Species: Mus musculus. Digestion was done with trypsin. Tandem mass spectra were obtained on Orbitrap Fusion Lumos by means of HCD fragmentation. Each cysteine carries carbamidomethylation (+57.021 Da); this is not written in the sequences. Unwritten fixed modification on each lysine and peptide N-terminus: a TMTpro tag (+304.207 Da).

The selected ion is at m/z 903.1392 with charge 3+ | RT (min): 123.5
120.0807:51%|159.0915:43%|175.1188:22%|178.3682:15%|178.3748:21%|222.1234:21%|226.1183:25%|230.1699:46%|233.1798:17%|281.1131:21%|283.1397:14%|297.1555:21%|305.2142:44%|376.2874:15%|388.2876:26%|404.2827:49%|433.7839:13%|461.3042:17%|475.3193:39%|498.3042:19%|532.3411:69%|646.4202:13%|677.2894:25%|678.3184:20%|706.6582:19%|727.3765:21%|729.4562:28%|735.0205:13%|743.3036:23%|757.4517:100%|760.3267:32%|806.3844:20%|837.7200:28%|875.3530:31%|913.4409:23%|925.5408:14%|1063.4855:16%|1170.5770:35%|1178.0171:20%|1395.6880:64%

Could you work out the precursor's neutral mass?
Computed: 2706.396 Da. Method: (m/z − 1.00728) × 3.

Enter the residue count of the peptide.
Number of residues: 23.

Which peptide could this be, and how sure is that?
VAGPQPAQTGTPQGSLGEYLFER
Confidence: 0.99

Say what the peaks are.
757.4517 b5
532.3411 b3
1395.6880 y12
120.0807 Imm-F
404.2827 b1
305.2142 cleaved tag
475.3193 b2
1170.5770 y10
729.4562 a5
226.1183 y3 2+
913.4409 y7
175.1188 y1
727.3765 y5
297.1555 internal-QPA
376.2874 a1
925.5408 b7
283.1397 internal-GPQ

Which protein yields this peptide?
Ferritin (Ftl2, Q3ULW5), residues 155 to 177.

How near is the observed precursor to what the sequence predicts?
Theoretical m/z 903.1385; mass error +0.7 ppm.

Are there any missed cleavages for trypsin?
Missed cleavages: none.